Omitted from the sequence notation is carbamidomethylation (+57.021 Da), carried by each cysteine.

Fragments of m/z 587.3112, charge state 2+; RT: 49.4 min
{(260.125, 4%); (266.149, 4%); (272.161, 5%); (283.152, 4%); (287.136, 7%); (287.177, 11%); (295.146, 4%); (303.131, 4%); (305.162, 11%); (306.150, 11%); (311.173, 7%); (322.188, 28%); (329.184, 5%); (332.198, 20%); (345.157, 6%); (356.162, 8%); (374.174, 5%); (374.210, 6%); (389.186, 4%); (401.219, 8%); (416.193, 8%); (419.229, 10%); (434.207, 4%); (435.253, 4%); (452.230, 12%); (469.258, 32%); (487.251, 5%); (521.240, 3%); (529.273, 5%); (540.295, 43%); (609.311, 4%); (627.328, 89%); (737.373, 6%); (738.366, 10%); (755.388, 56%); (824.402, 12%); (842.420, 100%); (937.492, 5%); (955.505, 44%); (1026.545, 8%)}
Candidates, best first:
* FALSQSAFFR - near certain, 99%
Modified residues: none | Elemental formula: C56H80N14O14 | Precursor error: +8.5 ppm | Explained intensity: 86% | Backbone bonds with an ion: 8 of 9 | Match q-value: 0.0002 | Stretches of unproven order: F9-R10
Identified fragments:
{(260.125, 4%) [unassigned]; (266.149, 4%) [unassigned]; (272.161, 5%) [ALS internal]; (283.152, 4%) [unassigned]; (287.136, 7%) [QSA internal]; (287.177, 11%) [unassigned]; (295.146, 4%) [FF internal]; (303.131, 4%) [SQS internal]; (305.162, 11%) [y2-NH3]; (306.150, 11%) [unassigned]; (311.173, 7%) [LSQ-H2O internal]; (322.188, 28%) [y2]; (329.184, 5%) [LSQ internal]; (332.198, 20%) [b3]; (345.157, 6%) [unassigned]; (356.162, 8%) [unassigned]; (374.174, 5%) [unassigned]; (374.210, 6%) [unassigned]; (389.186, 4%) [unassigned]; (401.219, 8%) [b4-H2O]; (416.193, 8%) [unassigned]; (419.229, 10%) [b4]; (434.207, 4%) [QSAF internal]; (435.253, 4%) [unassigned]; (452.230, 12%) [y3-NH3]; (469.258, 32%) [y3]; (487.251, 5%) [unassigned]; (521.240, 3%) [unassigned]; (529.273, 5%) [unassigned]; (540.295, 43%) [y4]; (609.311, 4%) [y5-H2O]; (627.328, 89%) [y5]; (737.373, 6%) [y6-H2O]; (738.366, 10%) [y6-NH3]; (755.388, 56%) [y6]; (824.402, 12%) [y7-H2O]; (842.420, 100%) [y7]; (937.492, 5%) [y8-H2O]; (955.505, 44%) [y8]; (1026.545, 8%) [y9]}

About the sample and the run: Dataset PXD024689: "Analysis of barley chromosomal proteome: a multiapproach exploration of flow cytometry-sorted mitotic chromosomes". The sample was taken from Hordeum vulgare. Protease used: trypsin. The instrument was maXis.